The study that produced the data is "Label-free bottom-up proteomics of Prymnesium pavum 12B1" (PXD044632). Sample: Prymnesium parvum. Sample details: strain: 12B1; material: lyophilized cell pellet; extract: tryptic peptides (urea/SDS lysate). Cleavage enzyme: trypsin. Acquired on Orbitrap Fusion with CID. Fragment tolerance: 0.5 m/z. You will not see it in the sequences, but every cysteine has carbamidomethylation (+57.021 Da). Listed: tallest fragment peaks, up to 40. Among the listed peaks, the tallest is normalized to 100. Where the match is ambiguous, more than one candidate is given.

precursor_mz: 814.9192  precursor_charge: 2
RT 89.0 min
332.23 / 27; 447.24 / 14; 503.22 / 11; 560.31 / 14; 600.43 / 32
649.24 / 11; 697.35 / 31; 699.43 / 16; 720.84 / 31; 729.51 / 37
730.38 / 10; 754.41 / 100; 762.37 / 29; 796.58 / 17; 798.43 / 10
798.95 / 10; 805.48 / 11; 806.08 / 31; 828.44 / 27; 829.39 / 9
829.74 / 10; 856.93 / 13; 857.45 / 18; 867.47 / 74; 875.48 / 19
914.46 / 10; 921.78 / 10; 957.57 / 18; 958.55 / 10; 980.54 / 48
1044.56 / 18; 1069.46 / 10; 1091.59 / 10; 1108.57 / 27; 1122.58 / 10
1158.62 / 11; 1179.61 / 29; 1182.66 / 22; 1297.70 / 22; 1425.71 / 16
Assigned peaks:
332.23 → y4
447.24 → y5 +D
560.31 → y6 +I
697.35 → y7 +H
754.41 → y8 +G
867.47 → y9 +I
980.54 → y10 +I
1108.57 → y11 +Q
1179.61 → y12 +A
720.84 → y15++ +GGF
649.24 → b7
762.37 → b8 +I
875.48 → b9 +I
1069.46 → b11 +GH
1182.66 → b12 +I
1297.70 → b13 +D
1425.71 → b15 +GA
1091.59 → y11-NH3
503.22 → b6-H2O
857.45 → b9-H2O
914.46 → b10-H2O
806.08 → parent-H2O++
Best match: TSGGFAQIIGHIDGAGK
Match probability: 99%
Mods: none
Formula: C71H113N21O23
Theoretical neutral mass: 1627.8318 Da
Mass error: -4.9 ppm
Backbone bonds with an ion: 11 of 16
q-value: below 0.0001
Protein match: 60S ribosomal protein L8 (AB1Y20_016819, A0AB34I923)
Protein positions: 129-145
Organism: Prymnesium parvum
Neutral mass: 1627.824 Da